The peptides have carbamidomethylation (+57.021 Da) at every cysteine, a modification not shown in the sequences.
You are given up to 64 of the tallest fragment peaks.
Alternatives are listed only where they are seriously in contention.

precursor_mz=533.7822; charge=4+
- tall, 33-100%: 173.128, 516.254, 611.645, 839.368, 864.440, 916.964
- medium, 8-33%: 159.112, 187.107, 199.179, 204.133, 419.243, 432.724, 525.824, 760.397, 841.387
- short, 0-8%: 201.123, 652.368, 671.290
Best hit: VSLGGAQGHYGIKPDLSTFGK
Reliability: 90%
Modifications: none | Calculated monoisotopic mass: 2131.1062 Da | Precursor error: -3.0 ppm | Explained intensity: 68% | Bonds covered: 6 of 20 | Protein: Glutamate-1-semialdehyde 2,1-aminomutase (hemL, Q88DP0) | Protein's organism: Pseudomonas putida | Precursor neutral mass: 2131.100 Da | Order not shown by the fragments: V1-S2, G4-Q7, G8-K13, P14-D15, L16-F19, G20-K21
Peak identities:
| m/z | ion |
|---|---|
| 159.112 | a2 |
| 173.128 | SL-CO internal |
| 187.107 | b2 |
| 201.123 | SL internal |
| 204.133 | y2 |
| 432.724 | y8++ |
| 611.645 | y18+++ |
| 652.368 | y6 |
| 760.397 | y14++ |
| 864.440 | y8 |
| 916.964 | y18++ |

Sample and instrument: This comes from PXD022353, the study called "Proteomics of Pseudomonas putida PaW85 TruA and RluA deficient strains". Organism: Pseudomonas putida KT2440. The sample: strain: PaW85 (KT2440 isogenic); material: whole cells; genotype: wild type; medium: M9 glucose + casamino acids; time: mid-log phase. The proteins had been digested by trypsin. Instrument: LTQ Orbitrap XL.